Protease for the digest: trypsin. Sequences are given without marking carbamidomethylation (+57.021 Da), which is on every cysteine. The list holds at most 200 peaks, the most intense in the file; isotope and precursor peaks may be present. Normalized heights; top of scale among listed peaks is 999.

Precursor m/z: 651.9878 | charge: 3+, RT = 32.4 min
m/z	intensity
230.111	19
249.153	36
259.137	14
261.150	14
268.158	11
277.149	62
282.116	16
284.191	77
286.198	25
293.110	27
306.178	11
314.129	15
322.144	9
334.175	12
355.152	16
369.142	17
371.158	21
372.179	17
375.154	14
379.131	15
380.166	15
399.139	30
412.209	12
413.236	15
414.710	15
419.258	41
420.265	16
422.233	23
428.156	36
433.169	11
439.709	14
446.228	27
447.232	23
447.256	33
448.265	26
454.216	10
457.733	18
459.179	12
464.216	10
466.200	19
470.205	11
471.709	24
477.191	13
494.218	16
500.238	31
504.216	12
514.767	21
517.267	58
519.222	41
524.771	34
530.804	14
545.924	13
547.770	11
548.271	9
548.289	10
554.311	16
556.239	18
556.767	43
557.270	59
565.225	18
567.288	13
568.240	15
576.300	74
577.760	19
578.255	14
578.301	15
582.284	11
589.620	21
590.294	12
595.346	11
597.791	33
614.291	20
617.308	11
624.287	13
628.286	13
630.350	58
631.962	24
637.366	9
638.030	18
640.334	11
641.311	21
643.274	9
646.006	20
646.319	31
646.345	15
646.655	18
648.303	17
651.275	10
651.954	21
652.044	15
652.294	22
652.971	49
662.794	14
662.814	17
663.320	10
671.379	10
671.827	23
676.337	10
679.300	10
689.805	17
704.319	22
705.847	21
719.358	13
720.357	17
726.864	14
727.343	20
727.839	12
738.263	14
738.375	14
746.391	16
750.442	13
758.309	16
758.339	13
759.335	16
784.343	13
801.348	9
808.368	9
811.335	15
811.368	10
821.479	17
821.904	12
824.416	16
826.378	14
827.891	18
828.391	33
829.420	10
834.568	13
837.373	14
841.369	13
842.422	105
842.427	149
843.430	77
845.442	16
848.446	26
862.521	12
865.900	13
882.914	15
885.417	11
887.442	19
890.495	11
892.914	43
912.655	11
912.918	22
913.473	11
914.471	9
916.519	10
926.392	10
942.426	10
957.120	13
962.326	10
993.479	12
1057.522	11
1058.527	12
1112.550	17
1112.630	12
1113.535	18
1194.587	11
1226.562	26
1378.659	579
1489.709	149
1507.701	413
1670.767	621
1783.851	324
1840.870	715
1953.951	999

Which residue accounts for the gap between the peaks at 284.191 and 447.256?
A difference of 163.065 is observed; it matches tyrosine (Y), residue mass 163.063.

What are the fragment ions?
y5^2 at 259.137; y2 at 261.150; internal-SHG at 282.116; b3 at 284.191; internal-YE at 293.110; internal-GLY at 334.175; y3-NH3 at 372.179; y4 at 446.228; b4 at 447.256; internal-PSHGS at 466.200; internal-YEPS at 477.191; y5-NH3 at 500.238; y5 at 517.267; b11-H2O^2 at 547.770; b11-H2O^2 M+1 at 548.271; b11^2 at 556.767; b5 at 576.300; internal-PDIAGQ at 582.284; y12^2 at 597.791; y18^3 at 614.291; y6 at 630.350; y13^2 at 641.311; parent-NH3^3 at 646.319; parent-NH3^3 M+1 at 646.655; b13^2 at 662.814; b13^2 M+1 at 663.320; b14^2 at 719.358; y8-H2O at 824.416; y8 at 842.427; y8 M+1 at 843.430; y9 at 913.473; y9 M+1 at 914.471; y11 at 1057.522; y11 M+1 at 1058.527; y12 at 1194.587; y14 at 1378.659; y15-H2O at 1489.709; y15 at 1507.701; y16 at 1670.767; y17 at 1783.851; y18 at 1840.870; parent at 1953.951

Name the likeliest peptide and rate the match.
LGLYEPSHGSAPDIAGQNK
Match confidence: very strong